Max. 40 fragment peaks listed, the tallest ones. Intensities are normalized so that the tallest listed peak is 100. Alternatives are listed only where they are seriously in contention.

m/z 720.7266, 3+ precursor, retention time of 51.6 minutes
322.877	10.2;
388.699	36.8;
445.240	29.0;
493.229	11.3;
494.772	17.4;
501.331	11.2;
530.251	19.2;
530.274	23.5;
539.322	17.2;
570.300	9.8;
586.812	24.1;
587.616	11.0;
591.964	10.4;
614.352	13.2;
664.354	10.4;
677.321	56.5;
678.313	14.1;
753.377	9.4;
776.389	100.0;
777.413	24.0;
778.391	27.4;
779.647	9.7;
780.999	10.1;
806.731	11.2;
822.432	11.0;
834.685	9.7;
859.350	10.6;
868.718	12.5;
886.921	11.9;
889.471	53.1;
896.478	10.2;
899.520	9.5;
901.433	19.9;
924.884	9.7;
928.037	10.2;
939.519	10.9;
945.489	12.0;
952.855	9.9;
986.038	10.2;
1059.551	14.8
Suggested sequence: RGMGGAFVLVLYDEIKKYT
Confidence: near certain
Calculated monoisotopic mass: 2159.1449 Da; Precursor error: +6.0 ppm; Explained intensity: 56%; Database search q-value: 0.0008; From protein: ADP/ATP translocase 2 (Slc25a5, P51881); Observed mass: 2159.158 Da
Assignments: 388.699 is b8++, 445.240 is b9++, 494.772 is b10++, 530.251 is b6, 530.274 is y8++, 539.322 is y4, 586.812 is y9++, 677.321 is b7, 776.389 is b8, 889.471 is b9, 896.478 is y7, 939.519 is b17++, 1059.551 is y8

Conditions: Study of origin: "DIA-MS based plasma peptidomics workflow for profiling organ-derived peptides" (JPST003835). Sample source (organism): Mus musculus. Recorded for this sample: material: kidney; extract: endogenous peptide extract. The peptides under study were measured in the absence of a protease digestion step. The measurements were made on timsTOF HT.